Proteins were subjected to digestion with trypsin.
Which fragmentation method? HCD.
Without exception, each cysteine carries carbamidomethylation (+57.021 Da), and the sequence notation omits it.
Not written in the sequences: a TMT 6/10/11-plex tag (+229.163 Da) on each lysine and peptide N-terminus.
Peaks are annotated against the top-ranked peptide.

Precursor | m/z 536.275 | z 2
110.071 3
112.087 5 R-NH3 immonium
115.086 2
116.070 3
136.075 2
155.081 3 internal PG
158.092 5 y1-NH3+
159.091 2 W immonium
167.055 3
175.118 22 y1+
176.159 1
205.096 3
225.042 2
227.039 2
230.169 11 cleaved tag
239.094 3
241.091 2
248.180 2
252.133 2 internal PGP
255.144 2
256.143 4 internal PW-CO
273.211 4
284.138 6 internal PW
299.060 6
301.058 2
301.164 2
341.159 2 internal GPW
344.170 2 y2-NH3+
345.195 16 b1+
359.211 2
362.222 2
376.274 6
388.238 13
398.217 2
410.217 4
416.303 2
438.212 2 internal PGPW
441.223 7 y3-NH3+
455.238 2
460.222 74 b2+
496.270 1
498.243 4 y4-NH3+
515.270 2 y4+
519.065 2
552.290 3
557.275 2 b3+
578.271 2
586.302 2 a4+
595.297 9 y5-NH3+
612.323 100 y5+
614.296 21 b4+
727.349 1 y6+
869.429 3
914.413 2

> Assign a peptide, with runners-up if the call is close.
DDPGPWR
Chance of being right: 99%
Other possibilities: -

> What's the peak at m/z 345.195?
You are looking at b1+ at m/z 345.195, which corresponds to the first residue (D), charge 1+.